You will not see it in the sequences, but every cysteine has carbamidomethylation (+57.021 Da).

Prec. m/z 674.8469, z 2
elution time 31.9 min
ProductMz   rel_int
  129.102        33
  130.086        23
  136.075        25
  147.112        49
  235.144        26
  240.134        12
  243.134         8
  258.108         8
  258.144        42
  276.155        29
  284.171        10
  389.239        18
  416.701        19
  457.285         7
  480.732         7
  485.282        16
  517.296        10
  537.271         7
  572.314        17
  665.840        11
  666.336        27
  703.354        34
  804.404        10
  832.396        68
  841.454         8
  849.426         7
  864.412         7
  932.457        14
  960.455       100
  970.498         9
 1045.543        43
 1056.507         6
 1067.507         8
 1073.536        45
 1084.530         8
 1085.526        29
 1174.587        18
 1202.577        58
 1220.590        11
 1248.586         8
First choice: RSQISMEQLEK (confident)
PTMs: none | Precursor mass error: -1.8 ppm | Share of listed intensity explained: 82% | Bond coverage: 7 of 10 | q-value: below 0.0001 | Precursor neutral mass: 1347.679 Da | Order not fixed by the main ion series: R1-I4
Fragment assignments: 129.102 = y1-H2O; 130.086 = y1-NH3; 147.112 = y1; 243.134 = internal LE; 258.108 = internal EQ; 258.144 = y2-H2O; 276.155 = y2; 389.239 = y3; 416.701 = b7++; 457.285 = a4; 480.732 = b8++; 485.282 = b4; 517.296 = y4; 537.271 = b9++; 572.314 = b5; 665.840 = parent-H2O++; 666.336 = parent-NH3++; 703.354 = b6; 804.404 = a7; 832.396 = b7; 864.412 = y7; 932.457 = a8; 960.455 = b8; 1045.543 = a9; 1056.507 = b9-NH3; 1073.536 = b9; 1174.587 = a10; 1202.577 = b10

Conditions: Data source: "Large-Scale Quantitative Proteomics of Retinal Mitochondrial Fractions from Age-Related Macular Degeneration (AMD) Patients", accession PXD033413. The sample analysed here came from Homo sapiens. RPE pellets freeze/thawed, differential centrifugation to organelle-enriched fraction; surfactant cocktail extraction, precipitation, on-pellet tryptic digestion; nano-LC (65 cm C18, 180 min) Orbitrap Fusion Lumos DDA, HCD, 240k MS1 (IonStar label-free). Conditions of this sample: material: retinal pigment epithelium, organelle-enriched fraction; clinical group: early AMD (Minnesota Grading System stage 2). The peptides come from proteins digested with trypsin. Measurements were performed with Orbitrap Fusion Lumos as the instrument.